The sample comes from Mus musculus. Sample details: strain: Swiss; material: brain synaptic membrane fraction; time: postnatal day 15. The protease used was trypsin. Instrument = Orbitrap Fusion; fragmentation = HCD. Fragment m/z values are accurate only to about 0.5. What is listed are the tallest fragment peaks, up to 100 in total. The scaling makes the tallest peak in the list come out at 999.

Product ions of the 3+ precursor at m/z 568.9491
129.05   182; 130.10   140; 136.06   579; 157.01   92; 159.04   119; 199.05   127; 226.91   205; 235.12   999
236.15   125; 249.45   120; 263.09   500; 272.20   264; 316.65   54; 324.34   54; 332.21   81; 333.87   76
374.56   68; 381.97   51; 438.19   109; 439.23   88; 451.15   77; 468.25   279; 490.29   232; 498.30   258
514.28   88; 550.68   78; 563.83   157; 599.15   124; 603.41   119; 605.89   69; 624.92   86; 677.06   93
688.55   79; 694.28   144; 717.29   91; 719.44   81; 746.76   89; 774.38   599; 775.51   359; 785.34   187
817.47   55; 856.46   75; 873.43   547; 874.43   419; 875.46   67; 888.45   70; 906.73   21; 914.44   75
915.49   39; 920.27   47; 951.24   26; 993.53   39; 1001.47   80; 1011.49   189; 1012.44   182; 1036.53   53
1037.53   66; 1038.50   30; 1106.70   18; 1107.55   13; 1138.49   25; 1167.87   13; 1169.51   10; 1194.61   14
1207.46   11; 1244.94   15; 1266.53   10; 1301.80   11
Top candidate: KQPNPEPEWTPEPR
Est. probability: 99%
Chemical formula: C76H113N21O24
Precursor error: -0.7 ppm
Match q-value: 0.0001
Source protein: Proline-rich coiled-coil 2B (Prrc2b, F8WHT3)
Protein's organism: Mus musculus
Measured neutral mass: 1703.825 Da
Peak annotations:
129.05  b2++
157.01  y1-H2O+
159.04  immonium W
235.12  b4++
272.20  y2+
451.15  b4-NH3+
468.25  b4+
498.30  y4+
694.28  b6+
717.29  b12++
785.34  y6+
914.44  y7+
915.49  y7+ isotope
993.53  y8-H2O+
1011.49  y8+